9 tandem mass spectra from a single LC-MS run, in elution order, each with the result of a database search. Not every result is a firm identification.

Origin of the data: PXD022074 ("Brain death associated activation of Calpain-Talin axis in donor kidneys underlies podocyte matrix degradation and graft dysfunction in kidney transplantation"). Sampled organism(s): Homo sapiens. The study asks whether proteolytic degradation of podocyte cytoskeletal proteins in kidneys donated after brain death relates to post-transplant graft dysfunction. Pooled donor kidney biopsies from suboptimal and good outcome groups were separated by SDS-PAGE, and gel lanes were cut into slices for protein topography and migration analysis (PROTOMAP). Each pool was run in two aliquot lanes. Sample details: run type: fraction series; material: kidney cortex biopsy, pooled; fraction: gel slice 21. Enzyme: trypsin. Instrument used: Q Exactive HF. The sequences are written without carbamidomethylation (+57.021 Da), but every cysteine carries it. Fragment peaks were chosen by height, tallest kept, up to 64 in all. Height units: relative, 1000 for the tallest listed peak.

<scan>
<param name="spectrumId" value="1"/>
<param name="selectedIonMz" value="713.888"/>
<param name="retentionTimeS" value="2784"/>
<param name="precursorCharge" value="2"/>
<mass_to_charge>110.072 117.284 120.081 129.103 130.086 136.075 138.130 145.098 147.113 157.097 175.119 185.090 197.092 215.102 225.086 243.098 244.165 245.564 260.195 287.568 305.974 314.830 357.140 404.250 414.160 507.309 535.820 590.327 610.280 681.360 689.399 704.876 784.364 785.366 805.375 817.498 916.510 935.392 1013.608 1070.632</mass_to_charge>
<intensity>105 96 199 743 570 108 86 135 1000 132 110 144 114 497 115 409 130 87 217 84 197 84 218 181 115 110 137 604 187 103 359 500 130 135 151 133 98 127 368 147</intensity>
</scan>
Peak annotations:
y1	147.113
y2	260.195
y4	404.250
y5	590.327
y6	689.399
y7	817.498
y9	1013.608
y9++	507.309
y10	1070.632
y10++	535.820
b2	243.098
b3	357.140
b4	414.160
b6	610.280
y1-H2O	129.103
y1-NH3	130.086
b2-H2O	225.086
a2	215.102
parent-H2O++	704.876
ID: [+26.0157]-ESNGPVKVWGSIK
Match probability: 0.90
Next best: -
Calculated monoisotopic mass: 1425.7616 Da | Neutral mass: 1425.761 Da

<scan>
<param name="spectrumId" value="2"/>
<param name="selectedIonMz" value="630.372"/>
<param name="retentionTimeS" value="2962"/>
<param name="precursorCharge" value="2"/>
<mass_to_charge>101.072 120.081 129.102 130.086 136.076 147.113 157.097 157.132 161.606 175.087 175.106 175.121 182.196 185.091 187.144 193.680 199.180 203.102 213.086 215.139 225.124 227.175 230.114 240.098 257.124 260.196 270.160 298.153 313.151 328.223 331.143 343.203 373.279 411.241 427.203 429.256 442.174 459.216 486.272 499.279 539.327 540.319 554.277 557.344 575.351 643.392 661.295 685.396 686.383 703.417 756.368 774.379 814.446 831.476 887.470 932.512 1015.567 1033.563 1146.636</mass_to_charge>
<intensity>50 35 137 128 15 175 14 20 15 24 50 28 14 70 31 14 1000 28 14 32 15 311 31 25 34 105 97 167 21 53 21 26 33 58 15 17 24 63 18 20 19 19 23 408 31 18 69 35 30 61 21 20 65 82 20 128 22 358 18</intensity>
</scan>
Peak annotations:
y1	147.113
y2	260.196
y3	373.279
y4	575.351
y5	703.417
y6	831.476
y7	932.512
y8	1033.563
y9	1146.636
b2	227.175
b3	328.223
b6	685.396
b7	887.470
y1-H2O	129.102
y1-NH3	130.086
y4-H2O	557.344
y5-NH3	686.383
y6-NH3	814.446
y8-H2O	1015.567
b5-H2O	539.327
a2	199.180
internal TT-CO	175.106
internal TT-H2O	185.091
internal IT-CO	187.144
internal TT	203.102
internal IT	215.139
internal TQ	230.114
internal QQ	257.124
internal TTQQ	459.216
imm(Q)	101.072
ID: LITTQQW[+15.9949]LIK
Match probability: 0.90
Next best: -
Elemental formula: C59H98N14O16 | Calculated monoisotopic mass: 1258.7285 Da | Neutral mass: 1258.729 Da

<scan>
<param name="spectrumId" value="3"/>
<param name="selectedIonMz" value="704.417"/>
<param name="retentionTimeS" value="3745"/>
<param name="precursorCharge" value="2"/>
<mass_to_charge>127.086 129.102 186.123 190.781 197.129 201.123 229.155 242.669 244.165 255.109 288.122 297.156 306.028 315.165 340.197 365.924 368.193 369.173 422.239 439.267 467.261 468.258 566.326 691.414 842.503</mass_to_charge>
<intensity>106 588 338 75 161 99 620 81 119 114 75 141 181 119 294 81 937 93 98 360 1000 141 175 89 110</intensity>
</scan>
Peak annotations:
y2	229.155
y8	842.503
b2	197.129
b4	368.193
b5	467.261
b6	566.326
a4	340.197
a5	439.267
internal GK	186.123
internal SL	201.123
internal EGK-H2O	297.156
internal EGK	315.165
ID: [+26.0157]-LGGNVVVSLEGKPL
Match probability: 0.40
Next best: something else (confidence 0.60)
Neutral mass: 1406.819 Da

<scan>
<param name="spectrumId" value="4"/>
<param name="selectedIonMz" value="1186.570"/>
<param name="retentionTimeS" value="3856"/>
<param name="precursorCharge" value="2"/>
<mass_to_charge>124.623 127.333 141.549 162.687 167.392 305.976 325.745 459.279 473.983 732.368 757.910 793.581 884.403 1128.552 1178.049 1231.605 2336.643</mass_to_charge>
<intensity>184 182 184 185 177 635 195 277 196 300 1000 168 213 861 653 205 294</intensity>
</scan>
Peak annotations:
y3	459.279
y6	732.368
y10	1231.605
y13++	757.910
ID: NYFESTDGLIWVVDSADRQR isolated at M+1
Match probability: 0.55
Next best: something else (confidence 0.45)
Neutral mass: 2371.125 Da (M+1 peak)

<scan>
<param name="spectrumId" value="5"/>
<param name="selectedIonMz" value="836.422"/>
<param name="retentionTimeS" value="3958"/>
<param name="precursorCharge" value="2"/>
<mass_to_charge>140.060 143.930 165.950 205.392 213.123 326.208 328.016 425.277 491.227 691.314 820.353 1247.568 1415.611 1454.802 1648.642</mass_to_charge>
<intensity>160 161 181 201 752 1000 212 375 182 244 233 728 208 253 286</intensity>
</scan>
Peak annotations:
y6	691.314
y7	820.353
y11	1247.568
b2	213.123
b3	326.208
b4	425.277
ID: [+42.0106]-LGLVLDQAEAEGVCR
Match probability: 0.40
Next best: something else (confidence 0.60)
Neutral mass: 1670.829 Da

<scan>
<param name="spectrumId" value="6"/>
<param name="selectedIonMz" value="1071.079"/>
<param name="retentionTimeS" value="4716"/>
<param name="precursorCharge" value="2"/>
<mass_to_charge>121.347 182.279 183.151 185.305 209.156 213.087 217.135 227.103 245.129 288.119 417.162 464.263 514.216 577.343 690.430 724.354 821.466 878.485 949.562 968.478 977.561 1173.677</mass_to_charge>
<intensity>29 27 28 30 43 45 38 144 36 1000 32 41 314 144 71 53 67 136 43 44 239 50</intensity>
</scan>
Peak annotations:
y3	288.119
y4	417.162
y5	514.216
y7	724.354
y9	968.478
b5	464.263
b6	577.343
b7	690.430
b8	821.466
b9	878.485
b10	977.561
b12	1173.677
a10	949.562
internal PD	213.087
internal PF-CO	217.135
internal PE	227.103
internal PF	245.129
ID: AVVHGILMGVPVPFPIPEPDG
Match probability: 0.99
Next best: -
Elemental formula: C101H157N23O26S | Calculated monoisotopic mass: 2140.1391 Da | Neutral mass: 2140.143 Da

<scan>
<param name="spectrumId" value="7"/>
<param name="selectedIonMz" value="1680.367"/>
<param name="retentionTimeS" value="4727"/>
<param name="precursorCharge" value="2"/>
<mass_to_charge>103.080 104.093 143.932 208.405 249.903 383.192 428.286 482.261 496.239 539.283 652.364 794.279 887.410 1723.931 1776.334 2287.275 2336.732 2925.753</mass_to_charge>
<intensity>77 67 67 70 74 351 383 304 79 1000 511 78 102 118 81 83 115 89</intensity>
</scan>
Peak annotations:
y4	428.286
b3	383.192
b4	482.261
b5	539.283
b6	652.364
ID: [+26.0157]-IQDVGLVPMGGVMSGAVPAAAAQEAVEEDIPIAK
Match probability: 0.40
Next best: something else (confidence 0.60)
Neutral mass: 3358.719 Da

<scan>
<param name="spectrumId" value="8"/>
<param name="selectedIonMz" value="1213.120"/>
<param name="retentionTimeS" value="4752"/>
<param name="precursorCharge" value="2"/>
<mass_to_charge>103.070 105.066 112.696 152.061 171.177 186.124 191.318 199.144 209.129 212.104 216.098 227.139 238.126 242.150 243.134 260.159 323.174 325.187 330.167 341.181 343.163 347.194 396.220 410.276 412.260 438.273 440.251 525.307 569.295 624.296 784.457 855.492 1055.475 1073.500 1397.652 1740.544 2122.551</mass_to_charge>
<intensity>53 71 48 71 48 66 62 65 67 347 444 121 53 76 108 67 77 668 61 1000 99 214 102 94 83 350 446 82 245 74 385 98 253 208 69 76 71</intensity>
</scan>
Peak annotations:
y2	260.159
y3	347.194
y7	784.457
y8	855.492
b2	227.139
b3	341.181
b4	440.251
b5	569.295
y2-H2O	242.150
y2-NH3	243.134
y3-NH3	330.167
b2-H2O	209.129
b3-H2O	323.174
a2	199.144
internal PN	212.104
internal SQ	216.098
internal PNI	325.187
internal NVE	343.163
internal PNII	438.273
internal PNIIS	525.307
ID: [+42.0106]-ALNVEPDGTGLTCSLAPNIISQL
Match probability: 0.40
Next best: something else (confidence 0.60)
Neutral mass: 2424.225 Da

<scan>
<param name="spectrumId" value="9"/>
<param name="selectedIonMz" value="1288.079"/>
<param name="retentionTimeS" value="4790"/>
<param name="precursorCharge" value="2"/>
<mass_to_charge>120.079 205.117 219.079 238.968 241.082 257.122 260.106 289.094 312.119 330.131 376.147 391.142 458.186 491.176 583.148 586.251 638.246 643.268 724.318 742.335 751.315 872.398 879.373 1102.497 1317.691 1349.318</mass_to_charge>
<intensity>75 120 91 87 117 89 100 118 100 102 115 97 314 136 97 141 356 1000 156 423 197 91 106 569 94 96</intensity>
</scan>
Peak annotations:
y2	205.117
b3	330.131
b4	458.186
b5	586.251
b6	643.268
b7	742.335
b10	1102.497
b2-H2O	241.082
b3-H2O	312.119
b7-H2O	724.318
internal MS	219.079
internal QQ	257.122
internal CV	260.106
internal QC	289.094
internal PYD	376.147
internal PYDD	491.176
internal PYDDF	638.246
imm(F)	120.079
ID: [+42.0106]-DTAQQGVVNFPYDDFIQCVMSV
Match probability: 0.40
Next best: something else (confidence 0.60)
Neutral mass: 2574.143 Da